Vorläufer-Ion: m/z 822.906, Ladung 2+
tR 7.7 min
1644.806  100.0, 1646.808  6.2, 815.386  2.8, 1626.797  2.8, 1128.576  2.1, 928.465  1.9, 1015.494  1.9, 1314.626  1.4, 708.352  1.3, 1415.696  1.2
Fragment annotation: 815.39 y6; 928.47 y7 +I; 1015.49 y8 +S; 1128.58 y9 +L; 1314.63 y11 +GE; 1415.70 y12 +T; 708.35 y12(2+); 1644.81 precursor
Proposed sequence: TQTGELSIHC[+57.0215]TELR
Confidence: probable
PTMs: carbamidomethylation on C10 | Share of listed intensity explained: 93% | Backbone bonds with an ion: 6 of 13 | Organism: Escherichia coli | Order not fixed by the main ion series: T1-Q2, G4-E5, H9-R14

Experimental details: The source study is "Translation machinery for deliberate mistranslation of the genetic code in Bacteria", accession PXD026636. The biological material was derived from Escherichia coli. The study examines whether an unusual prolyl-tRNA synthetase isoform (ProRSx) and its tRNA (tRNAProA), found mainly in plant-pathogenic Streptomyces, let cells read GCU alanine codons as proline. A GFP-mCherry reporter protein was purified from Escherichia coli and analysed by mass spectrometry to detect Ala→Pro substitutions. Proteolysis: trypsin. The measurements were made on timsTOF Pro.